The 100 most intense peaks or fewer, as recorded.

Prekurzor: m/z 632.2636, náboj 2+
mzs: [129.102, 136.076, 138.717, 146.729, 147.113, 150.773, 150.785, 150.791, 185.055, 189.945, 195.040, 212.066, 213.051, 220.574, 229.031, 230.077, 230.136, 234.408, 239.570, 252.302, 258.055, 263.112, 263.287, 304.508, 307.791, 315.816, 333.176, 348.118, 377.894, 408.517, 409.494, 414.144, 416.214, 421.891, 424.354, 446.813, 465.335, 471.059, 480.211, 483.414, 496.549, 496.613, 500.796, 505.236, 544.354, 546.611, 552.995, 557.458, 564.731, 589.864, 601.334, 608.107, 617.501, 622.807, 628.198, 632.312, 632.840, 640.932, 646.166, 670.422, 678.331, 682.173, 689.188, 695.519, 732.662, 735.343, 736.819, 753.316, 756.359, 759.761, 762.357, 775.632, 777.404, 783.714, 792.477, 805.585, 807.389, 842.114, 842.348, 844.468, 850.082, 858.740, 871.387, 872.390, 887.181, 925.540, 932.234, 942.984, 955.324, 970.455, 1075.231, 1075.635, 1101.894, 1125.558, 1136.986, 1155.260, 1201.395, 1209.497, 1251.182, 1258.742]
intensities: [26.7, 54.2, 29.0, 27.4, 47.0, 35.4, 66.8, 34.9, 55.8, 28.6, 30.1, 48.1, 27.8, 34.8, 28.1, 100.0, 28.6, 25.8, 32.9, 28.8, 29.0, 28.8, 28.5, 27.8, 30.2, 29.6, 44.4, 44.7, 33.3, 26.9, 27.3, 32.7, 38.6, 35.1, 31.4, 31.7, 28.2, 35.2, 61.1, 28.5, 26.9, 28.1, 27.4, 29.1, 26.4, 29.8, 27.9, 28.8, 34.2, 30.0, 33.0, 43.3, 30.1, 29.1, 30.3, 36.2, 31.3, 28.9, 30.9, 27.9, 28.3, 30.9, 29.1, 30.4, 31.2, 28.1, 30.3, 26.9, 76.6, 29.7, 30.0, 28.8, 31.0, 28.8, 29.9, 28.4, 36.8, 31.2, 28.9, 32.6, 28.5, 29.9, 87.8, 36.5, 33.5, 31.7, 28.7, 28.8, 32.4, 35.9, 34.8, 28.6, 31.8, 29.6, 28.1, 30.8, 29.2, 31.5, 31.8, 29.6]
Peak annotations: 147.113: y1, 333.176: y3, 480.211: y4, 756.359: y6, 871.387: y7, 230.077: b2, 129.102: y1-H2O, 416.214: y4-CH4SO, 807.389: y7-CH4SO, 970.455: y8-CH4SO, 212.066: b2-H2O, 213.051: b2-NH3, 136.076: immonium Y, 872.390: y7 M+1
Candidate: DNYDYIM[Oxidation]GEK, probability 99%
Mass error: +0.1 ppm; Explained intensity: 21%; Cleavages seen: 6 of 9; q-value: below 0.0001; Observed mass: 1262.513 Da; Residues whose order the peaks leave open: D1-N2, Y5-I6, G8-E9

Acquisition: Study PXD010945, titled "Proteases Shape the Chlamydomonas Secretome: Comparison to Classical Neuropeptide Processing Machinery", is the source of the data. This sample is of Chlamydomonas reinhardtii origin. Sample details: material: soluble secretome of mating gametes; extract: SDS-PAGE gel slice, tryptic digest. Protein cleavage by trypsin. The instrument used was Orbitrap Fusion.